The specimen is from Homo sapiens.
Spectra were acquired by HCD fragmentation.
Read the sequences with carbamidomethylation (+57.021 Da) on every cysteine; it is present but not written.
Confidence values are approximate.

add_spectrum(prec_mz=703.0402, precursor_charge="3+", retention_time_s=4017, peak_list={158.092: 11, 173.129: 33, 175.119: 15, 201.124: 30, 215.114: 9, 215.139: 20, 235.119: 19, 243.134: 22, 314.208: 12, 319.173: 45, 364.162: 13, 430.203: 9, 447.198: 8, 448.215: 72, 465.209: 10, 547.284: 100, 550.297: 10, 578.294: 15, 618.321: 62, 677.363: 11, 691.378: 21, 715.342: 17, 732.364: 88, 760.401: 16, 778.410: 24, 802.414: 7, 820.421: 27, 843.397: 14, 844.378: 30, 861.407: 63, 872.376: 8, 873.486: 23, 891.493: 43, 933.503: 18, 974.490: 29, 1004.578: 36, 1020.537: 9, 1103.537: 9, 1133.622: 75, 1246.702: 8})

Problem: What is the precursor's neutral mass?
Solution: It is 2106.099 Da, since (m/z − 1.00728) × 3 gives that value.

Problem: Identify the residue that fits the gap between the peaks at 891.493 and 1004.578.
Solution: Taking the difference yields 113.085, in agreement with leucine or isoleucine (L/I), residue mass 113.084.

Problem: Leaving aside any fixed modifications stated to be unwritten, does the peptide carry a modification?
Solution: No modifications to list.

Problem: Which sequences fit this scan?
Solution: {"SLLPHETLLEIENAVESGR": "99%"}

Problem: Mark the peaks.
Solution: [(175.119, "y1+"), (319.173, "y3+"), (448.215, "y4+"), (547.284, "y5+"), (618.321, "y6+"), (732.364, "y7+"), (861.407, "y8+"), (974.490, "y9+"), (1103.537, "y10+"), (201.124, "b2+"), (314.208, "b3+"), (677.363, "b6+"), (778.410, "b7+"), (891.493, "b8+"), (1004.578, "b9+"), (1133.622, "b10+"), (1246.702, "b11+"), (158.092, "y1-NH3+"), (215.114, "y2-NH3+"), (430.203, "y4-H2O+"), (715.342, "y7-NH3+"), (843.397, "y8-H2O+"), (844.378, "y8-NH3+"), (760.401, "b7-H2O+"), (873.486, "b8-H2O+"), (173.129, "a2+"), (215.139, "TL internal"), (235.119, "PH internal"), (243.134, "LE internal"), (364.162, "PHE internal"), (465.209, "PHET internal"), (578.294, "PHETL internal"), (691.378, "PHETLL internal")]

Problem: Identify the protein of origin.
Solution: [Pyruvate dehydrogenase [acetyl-transferring]]-phosphatase 1, mitochondrial (PDP1, Q9P0J1), residues 166 to 184.

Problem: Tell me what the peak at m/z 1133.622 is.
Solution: What appears at m/z 1133.622 is b10+, namely the first 10 residues (SLLPHETLLE), charge 1+.